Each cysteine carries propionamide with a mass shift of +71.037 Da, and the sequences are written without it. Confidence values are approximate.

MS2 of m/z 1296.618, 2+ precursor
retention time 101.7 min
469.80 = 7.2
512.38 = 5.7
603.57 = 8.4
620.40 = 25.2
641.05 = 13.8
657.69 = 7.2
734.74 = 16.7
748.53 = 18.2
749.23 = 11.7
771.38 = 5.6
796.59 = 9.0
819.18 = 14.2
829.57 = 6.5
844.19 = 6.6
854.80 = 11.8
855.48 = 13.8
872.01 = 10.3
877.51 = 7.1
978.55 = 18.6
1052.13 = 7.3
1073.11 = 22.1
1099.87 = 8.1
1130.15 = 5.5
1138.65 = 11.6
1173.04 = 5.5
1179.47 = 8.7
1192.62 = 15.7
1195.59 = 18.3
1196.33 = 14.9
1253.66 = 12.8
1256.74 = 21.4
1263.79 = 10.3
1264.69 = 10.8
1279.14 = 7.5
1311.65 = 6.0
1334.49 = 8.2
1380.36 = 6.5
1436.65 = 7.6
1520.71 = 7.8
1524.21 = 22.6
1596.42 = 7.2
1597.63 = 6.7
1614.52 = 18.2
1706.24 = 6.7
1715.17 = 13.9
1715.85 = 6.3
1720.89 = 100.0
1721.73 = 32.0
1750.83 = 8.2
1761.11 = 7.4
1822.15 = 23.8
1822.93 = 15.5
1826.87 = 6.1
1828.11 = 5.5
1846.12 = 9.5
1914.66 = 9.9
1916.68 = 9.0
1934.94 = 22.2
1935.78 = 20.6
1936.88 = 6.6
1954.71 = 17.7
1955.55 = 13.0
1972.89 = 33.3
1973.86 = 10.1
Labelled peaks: y5 620.40 | y7 +GA 748.53 | y8 +E 877.51 | y9 +T 978.55 | y11 +DV 1192.62 | y12 +A 1263.79 | y13 +A 1334.49 | y17 1720.89 | y18 +T 1822.15 | y19 +L 1934.94 | y21(2+) +PI 1073.11 | y22(2+) +M 1138.65 | y23(2+) +N 1195.59 | b7 771.38 | b17 1715.85 | b20 +EGA 1972.89 | b8-17 855.48 | b13-18 1311.65 | b18-18 1826.87 | y17 13C 1721.73 | y19 13C 1935.78 | b20 13C 1973.86
Matches:
1. SDNMPILTPTSTAADVTEGAPNSFR (99%)
Modifications: none
Chemical formula: C109H174N30O41S
Share of listed intensity explained: 50%
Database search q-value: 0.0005
Taxon: Eubacterium maltosivorans
Measured neutral mass: 2591.221 Da
Order not fixed by the main ion series: S1-D2, P5-I6, P9-T12, D15-V16, G19-A20, P21-R25

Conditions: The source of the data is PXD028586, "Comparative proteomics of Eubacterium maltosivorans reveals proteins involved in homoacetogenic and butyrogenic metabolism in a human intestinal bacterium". The material is from Eubacterium maltosivorans. Sample conditions: material: cells; time: late exponential phase. The digesting enzyme was trypsin. Recorded with CID fragmentation (instrument: LTQ Orbitrap). The fragment scans are low resolution (about ±0.5 m/z).